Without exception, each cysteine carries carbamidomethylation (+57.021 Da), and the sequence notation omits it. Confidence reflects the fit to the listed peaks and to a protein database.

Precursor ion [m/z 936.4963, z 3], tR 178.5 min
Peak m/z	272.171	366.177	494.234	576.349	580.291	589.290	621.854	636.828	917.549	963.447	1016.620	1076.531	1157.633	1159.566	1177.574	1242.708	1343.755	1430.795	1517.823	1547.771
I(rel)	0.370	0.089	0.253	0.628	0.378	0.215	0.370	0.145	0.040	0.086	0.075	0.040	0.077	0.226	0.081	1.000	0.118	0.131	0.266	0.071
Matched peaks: 576.349 is y5; 917.549 is y8; 1016.620 is y9; 1242.708 is y11; 621.854 is y11^2+; 1343.755 is y12; 1430.795 is y13; 1517.823 is y14; 1157.633 is y22^2+; 366.177 is b3; 494.234 is b5; 963.447 is b10; 1076.531 is b11; 1177.574 is b12; 589.290 is b12^2+; 1159.566 is b12-H2O; 580.291 is b12-H2O^2+; 636.828 is b13-H2O^2+; 1547.771 is b16-H2O
Best hit: DIHGAPVGDTLTLSSTPEVEVLPGFKK (probable)
Calculated monoisotopic mass: 2806.4753 Da
Error: -2.9 ppm
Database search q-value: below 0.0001
Protein match: Elongation factor 4 (lepA, Q88MY7)
Position in protein: 267-293
Species: Pseudomonas putida
Observed mass: 2806.467 Da

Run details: The specimen is from Pseudomonas putida KT2440. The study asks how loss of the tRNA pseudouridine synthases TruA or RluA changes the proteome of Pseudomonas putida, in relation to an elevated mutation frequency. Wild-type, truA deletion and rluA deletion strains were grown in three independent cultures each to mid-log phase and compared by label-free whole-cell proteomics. The sample: strain: PaW85 (KT2440 isogenic); material: whole cells; genotype: rluA deletion; medium: M9 glucose + casamino acids; time: mid-log phase. Proteolytic enzyme: trypsin. Instrument = LTQ Orbitrap XL.